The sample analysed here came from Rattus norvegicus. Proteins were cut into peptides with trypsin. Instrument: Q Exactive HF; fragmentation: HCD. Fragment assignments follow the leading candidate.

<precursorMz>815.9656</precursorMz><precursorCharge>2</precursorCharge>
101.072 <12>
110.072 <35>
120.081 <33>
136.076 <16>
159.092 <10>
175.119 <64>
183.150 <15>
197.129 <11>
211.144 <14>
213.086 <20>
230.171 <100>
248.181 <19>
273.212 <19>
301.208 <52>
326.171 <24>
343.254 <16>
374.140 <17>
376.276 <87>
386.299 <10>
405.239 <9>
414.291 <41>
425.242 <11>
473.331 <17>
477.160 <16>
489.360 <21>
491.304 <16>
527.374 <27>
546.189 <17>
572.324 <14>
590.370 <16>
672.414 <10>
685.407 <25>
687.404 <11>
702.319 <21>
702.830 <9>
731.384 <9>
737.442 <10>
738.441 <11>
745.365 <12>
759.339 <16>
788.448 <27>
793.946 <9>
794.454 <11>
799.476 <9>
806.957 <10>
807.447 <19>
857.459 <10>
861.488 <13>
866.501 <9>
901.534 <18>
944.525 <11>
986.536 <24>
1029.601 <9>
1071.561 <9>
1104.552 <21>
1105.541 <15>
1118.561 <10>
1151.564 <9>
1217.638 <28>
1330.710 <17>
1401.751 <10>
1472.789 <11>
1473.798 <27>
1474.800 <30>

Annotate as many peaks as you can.
y1 +R 175.119
y8 944.525
y9 +C(cam) 1104.552
y10 +L 1217.638
y11 +I 1330.710
b1 +(tmt)-A 301.208
b2 +I 414.291
b3 +L 527.374
b4 +C(cam) 687.404
b5 +T 788.448
b6 +I 901.534
b7 +Q 1029.601
a1 273.212
a2 386.299
prec-H2O++ 806.957
prec-NH3++ 807.447
imm Q 101.072
cleaved tag 230.171

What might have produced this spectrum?
(tmt)-AILC(cam)TIQNLAER - confident

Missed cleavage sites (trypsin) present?
There are none.